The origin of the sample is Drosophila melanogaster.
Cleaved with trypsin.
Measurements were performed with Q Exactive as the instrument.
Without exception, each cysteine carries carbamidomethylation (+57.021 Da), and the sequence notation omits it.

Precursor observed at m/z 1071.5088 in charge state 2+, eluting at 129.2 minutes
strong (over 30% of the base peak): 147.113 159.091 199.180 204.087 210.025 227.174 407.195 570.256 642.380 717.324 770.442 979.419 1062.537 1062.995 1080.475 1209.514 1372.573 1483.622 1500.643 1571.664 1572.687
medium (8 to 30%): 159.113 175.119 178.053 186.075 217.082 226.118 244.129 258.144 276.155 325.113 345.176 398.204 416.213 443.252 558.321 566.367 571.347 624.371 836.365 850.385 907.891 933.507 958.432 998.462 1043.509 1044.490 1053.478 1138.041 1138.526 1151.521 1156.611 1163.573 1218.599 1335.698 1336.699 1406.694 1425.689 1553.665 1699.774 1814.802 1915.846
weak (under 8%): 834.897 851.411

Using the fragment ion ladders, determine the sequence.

The precursor sits at m/z 1071.5088 with charge 2+, so the neutral mass is 2141.003 Da.

The y ions, taken from the C-terminus, build up from water plus a proton (19.018):
y1 147.113: +128.095 = K
y2 276.155: +129.042 = E
y3 407.195: +131.040 = M
y4 570.256: +163.061 = Y
y5 717.324: +147.068 = F
y7 979.419: +262.095 = a gap consistent with D + F, or M + M
y8 1080.475: +101.056 = T
y9 1209.514: +129.039 = E
y10 1372.573: +163.059 = Y
y11 1500.643: +128.070 = Q
y12 1571.664: +71.021 = A
y13 1699.774: +128.110 = K
y14 1814.802: +115.028 = D
y15 1915.846: +101.044 = T
From the final y ion to the full peptide (MH+): 226.16 = a mass that would fit L/I + L/I

b series, read from the N-terminus, beginning at a proton (1.007):
b2 227.174: +226.167 = a mass that would fit L/I + L/I
b4 443.252: +216.078 = a gap consistent with D + T, or E + S
b5 571.347: +128.095 = K
b6 642.380: +71.033 = A
b7 770.442: +128.062 = Q
b8 933.507: +163.065 = Y
b9 1062.537: +129.030 = E
b10 1163.573: +101.036 = T

Partial sequence: {226.167}TDKAQYET{262.095}FYMEK.

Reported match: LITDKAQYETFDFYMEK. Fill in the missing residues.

226.167 = LI (calculated 226.168)
262.095 = FD (calculated 262.095)
Its calculated mass is 2141.003 Da, and the precursor gives 2141.003.

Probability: 99%
Annotation:
147.11: y1+
199.18: a2+
217.08: internal TD
227.17: b2+
244.13: internal DK
258.14: y2-H2O+
276.16: y2+
345.18: internal TDK
407.20: y3+
416.21: internal TDKA
443.25: b4+
570.26: y4+
571.35: b5+
624.37: b6-H2O+
642.38: b6+
717.32: y5+
770.44: b7+
850.39: y13++
907.89: y14++
933.51: b8+
958.43: y15++
979.42: y7+
998.46: b16++
1062.54: b9+
1063.00: precursor-NH3++
1080.48: y8+
1163.57: b10+
1209.51: y9+
1372.57: y10+
1425.69: b12+
1483.62: y11-NH3+
1500.64: y11+
1553.67: y12-H2O+
1571.66: y12+
1699.77: y13+
1814.80: y14+
1915.85: y15+